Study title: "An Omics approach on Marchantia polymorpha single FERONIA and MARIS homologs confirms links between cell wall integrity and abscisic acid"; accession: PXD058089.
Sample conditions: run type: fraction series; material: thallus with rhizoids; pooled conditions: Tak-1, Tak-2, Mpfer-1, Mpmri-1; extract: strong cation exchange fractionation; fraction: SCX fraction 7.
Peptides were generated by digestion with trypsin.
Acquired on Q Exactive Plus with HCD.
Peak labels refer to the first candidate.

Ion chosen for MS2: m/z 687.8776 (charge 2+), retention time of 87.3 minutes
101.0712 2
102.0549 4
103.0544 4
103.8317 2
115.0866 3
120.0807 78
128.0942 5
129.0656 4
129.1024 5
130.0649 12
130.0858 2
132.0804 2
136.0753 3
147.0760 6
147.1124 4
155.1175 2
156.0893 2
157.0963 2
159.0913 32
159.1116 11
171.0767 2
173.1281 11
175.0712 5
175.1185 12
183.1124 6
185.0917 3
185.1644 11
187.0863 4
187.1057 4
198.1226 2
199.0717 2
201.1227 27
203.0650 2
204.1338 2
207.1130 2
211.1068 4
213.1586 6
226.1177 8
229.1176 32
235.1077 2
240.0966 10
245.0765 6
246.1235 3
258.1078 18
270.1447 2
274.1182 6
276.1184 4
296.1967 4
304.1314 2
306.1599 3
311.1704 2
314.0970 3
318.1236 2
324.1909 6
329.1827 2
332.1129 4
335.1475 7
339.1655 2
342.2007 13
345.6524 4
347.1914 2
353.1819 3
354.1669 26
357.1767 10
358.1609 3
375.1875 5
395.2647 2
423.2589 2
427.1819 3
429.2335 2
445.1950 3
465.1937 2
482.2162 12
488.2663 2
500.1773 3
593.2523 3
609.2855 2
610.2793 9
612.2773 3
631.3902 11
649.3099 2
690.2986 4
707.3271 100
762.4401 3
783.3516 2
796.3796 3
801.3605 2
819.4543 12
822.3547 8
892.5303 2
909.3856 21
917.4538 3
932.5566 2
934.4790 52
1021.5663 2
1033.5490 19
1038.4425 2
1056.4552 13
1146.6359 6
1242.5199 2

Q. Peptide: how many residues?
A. A total of 12 residues.

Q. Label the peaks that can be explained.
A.
mz,ion
175.12,y1
631.39,y5
819.45,y7
934.48,y8
1033.55,y9
1146.64,y10
229.12,b2
342.20,b3
917.45,y8-NH3
211.11,b2-H2O
324.19,b3-H2O
423.26,b4-H2O
102.05,a1
201.12,a2
120.08,immonium F

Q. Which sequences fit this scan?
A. EVLVN[Deamidated]GMPVIFR (very high, 99%)

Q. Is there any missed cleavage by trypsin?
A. No.

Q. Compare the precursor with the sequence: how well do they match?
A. We calculate m/z 687.8761, so the error is +2.1 ppm.

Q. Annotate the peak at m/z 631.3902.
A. Assignment for m/z 631.3902: y5, i.e. the last 5 residues (PVIFR), charge 1+.

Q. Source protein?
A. beta-galactosidase (Mp_5g08290, A0AAF6BG74), residues 476 to 487; the same sequence is also encoded elsewhere (other genes: 1).